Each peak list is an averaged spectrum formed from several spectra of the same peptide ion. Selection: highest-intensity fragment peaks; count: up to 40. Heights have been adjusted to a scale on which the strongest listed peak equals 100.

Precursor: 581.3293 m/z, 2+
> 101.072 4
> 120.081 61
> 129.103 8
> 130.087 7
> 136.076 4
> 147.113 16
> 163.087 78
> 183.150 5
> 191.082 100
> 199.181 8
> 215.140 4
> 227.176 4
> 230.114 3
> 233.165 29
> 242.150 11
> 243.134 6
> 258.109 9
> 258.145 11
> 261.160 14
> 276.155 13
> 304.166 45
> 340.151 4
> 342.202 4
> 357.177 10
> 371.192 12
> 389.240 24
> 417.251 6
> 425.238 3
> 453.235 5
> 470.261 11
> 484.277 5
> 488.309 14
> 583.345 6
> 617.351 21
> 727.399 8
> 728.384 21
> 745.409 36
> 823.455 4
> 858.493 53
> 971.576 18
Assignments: 147.113 = y1, 276.155 = y2, 389.240 = y3, 488.309 = y4, 617.351 = y5, 745.409 = y6, 858.493 = y7, 971.576 = y8, 191.082 = b1, 304.166 = b2, 417.251 = b3, 129.103 = y1-H2O, 130.087 = y1-NH3, 258.145 = y2-H2O, 727.399 = y6-H2O, 728.384 = y6-NH3, 163.087 = a1, 199.181 = int(LL-CO), 215.140 = int(LE-CO), 227.176 = int(LL), 230.114 = int(QE-CO), 242.150 = int(LQ), 243.134 = int(LE), 258.109 = int(QE), 342.202 = int(EVL), 357.177 = int(QEV), 371.192 = int(LQE), 470.261 = int(LQEV), 484.277 = int(LLQE), 101.072 = imm. Q, 120.081 = imm. F
Best match: [+43.0058]-FLLQEVLEK
Estimated probability: 99%
Close rivals: none in contention
Elemental formula: C54H88N12O16
Share of listed intensity explained: 90%
Backbone bonds with an ion: 8 of 8
Protein match: Uncharacterized lipoprotein YajG (yajG, P0ADA5)
Residues: 78-86
Taxon: Escherichia coli

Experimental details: The specimen is from Escherichia coli. Method used for fragmentation: HCD.